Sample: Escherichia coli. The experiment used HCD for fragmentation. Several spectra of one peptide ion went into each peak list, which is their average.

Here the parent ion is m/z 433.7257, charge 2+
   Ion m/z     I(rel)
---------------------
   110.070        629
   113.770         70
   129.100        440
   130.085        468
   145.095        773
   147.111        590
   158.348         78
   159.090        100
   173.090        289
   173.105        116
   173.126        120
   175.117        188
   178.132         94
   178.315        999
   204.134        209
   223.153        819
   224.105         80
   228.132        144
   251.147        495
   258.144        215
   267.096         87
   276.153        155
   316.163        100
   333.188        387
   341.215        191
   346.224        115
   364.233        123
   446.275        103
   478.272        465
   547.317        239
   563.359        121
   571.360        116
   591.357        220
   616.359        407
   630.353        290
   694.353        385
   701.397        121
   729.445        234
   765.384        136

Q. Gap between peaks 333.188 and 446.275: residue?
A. The difference is 113.087, which corresponds to leucine or isoleucine (L/I), residue mass 113.084.

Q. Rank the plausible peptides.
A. TAM[+15.9949]TLWK, probability 0.99

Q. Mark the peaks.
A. 145.10 a2 | 147.11 y1 | 130.09 y1-NH3 | 129.10 y1-H2O | 333.19 y2 | 694.35 y5 | 630.35 y5-CH4SO | 173.09 b2 | 547.32 y4 | 765.38 y6 | 701.40 y6-CH4SO | 446.28 y3 | 316.16 y2-NH3 | 159.09 immonium W

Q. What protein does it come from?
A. Pantothenate kinase (coaA, P0A6I3), residues 273 to 279.

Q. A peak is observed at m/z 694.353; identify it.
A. The m/z 694.353 peak is y5, meaning the last 5 residues (MTLWK), charge 1+.

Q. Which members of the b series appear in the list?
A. b2.

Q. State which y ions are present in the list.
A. y1, y2, y3, y4, y5 and y6.